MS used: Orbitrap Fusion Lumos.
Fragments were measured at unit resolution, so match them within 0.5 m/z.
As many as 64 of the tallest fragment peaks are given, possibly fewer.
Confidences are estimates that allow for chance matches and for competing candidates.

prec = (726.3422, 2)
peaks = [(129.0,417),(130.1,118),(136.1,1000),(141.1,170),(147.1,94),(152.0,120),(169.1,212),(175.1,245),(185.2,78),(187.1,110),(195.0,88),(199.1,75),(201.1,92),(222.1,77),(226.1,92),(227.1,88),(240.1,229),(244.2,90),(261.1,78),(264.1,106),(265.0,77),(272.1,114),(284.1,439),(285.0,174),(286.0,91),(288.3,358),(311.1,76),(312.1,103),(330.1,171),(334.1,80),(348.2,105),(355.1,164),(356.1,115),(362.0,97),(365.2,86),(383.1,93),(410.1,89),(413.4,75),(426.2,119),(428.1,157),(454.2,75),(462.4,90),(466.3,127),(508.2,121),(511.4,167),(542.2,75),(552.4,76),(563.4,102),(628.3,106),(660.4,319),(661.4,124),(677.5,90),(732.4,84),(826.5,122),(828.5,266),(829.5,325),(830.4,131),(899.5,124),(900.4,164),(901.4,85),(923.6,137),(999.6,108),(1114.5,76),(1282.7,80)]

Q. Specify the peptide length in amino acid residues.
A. 12 residues in total.

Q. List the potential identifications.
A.
* MEK[+42.0106]PPS[+79.9663]PPPPPR: 98%

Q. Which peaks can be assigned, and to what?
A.
y1	175.1
b2	261.1
y2	272.1
y7-H3PO4++	365.2
b3-H2O	413.4
y4	466.3
y9++ or b4-NH3	511.4
y5	563.4
y6	660.4
y6 M+1	661.4
precursor-H3PO4++	677.5
y8-H3PO4	826.5
y9-H3PO4	923.6

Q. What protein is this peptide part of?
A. Thioredoxin reductase 3 (Txnrd3, Q99MD6), residues 1 to 12.

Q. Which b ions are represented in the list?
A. b2.

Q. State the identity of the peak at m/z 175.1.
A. The m/z 175.1 peak is y1, meaning the last residue (R), charge 1+.